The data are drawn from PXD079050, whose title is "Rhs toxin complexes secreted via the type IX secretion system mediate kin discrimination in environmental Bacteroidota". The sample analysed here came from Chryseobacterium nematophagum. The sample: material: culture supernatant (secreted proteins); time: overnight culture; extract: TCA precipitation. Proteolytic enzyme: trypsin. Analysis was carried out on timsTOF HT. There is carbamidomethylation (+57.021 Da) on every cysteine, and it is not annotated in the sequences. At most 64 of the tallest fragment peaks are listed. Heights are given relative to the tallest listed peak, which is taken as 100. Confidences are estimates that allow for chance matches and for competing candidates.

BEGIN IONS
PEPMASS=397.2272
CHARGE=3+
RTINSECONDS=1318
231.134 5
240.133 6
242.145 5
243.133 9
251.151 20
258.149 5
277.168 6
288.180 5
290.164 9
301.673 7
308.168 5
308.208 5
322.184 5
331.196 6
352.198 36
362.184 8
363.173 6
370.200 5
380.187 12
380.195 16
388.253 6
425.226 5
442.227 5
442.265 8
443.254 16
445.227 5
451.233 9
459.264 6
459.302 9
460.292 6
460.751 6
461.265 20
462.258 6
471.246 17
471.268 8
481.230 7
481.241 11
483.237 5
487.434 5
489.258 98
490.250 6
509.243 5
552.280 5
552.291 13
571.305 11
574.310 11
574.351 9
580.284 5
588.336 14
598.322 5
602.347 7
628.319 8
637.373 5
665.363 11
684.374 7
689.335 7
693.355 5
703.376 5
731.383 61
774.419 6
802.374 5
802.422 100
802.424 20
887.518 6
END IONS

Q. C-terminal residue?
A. Lysine, symbol K.

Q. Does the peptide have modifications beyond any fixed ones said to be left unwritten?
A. Nope.

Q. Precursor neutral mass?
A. 1188.660 Da, obtained as 3 × (m/z − 1.00728).

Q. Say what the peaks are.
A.
388.253	y3 +IQK
588.336	y5 +EA
251.151	b2 +HL
352.198	b3 +T
489.258	b4 +H
602.347	b5 +L
301.673	b5^2
731.383	b6 +E
802.422	b7 +A
258.149	y2-NH3
442.265	y4-NH3
571.305	y5-NH3
461.265	y8-H2O^2
471.246	b4-H2O
243.133	int(LE)
362.184	int(HLE-H2O)
380.195	int(HLE)
442.227	int(EAIQ)
451.233	int(HLEA)
481.241	int(THLE)

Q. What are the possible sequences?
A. HLTHLEAIQK
How sure: high, 99%